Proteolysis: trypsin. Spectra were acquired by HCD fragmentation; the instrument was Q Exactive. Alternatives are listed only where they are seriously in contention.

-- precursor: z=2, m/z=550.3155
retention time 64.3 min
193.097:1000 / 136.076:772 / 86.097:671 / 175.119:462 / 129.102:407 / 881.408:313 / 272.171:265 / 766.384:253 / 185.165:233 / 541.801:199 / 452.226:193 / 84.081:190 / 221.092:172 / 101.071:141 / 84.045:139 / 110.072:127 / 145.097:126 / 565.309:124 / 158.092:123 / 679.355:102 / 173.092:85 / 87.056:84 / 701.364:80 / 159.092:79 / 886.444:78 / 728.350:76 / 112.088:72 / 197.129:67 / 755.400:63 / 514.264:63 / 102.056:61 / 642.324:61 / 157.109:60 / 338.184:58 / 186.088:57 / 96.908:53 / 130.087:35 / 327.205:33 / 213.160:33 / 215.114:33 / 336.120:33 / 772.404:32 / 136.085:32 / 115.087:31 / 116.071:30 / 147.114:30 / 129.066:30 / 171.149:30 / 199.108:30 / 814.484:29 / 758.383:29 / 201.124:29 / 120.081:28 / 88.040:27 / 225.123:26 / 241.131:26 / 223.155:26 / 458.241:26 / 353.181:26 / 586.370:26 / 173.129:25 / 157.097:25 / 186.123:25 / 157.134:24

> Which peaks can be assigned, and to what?
175.119 (y1); 586.370 (y5); 814.484 (y7); 514.264 (b4); 642.324 (b5); 755.400 (b6); 157.109 (y1-H2O); 158.092 (y1-NH3); 215.114 (y2-NH3); 541.801 (precursor-NH3 2+); 84.045 (imm(E-H2O)); 86.097 (imm(L/I)); 101.071 (imm(Q)); 102.056 (imm(E)); 112.088 (imm(R-NH3))

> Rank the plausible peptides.
REVEQLIGR [confident, 99%]

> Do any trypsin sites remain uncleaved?
Missed after R1; count 1.

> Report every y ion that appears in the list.
y1, y5 and y7.

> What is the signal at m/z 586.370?
The annotation at m/z 586.370 is y5, which stands for the last 5 residues (QLIGR), charge 1+.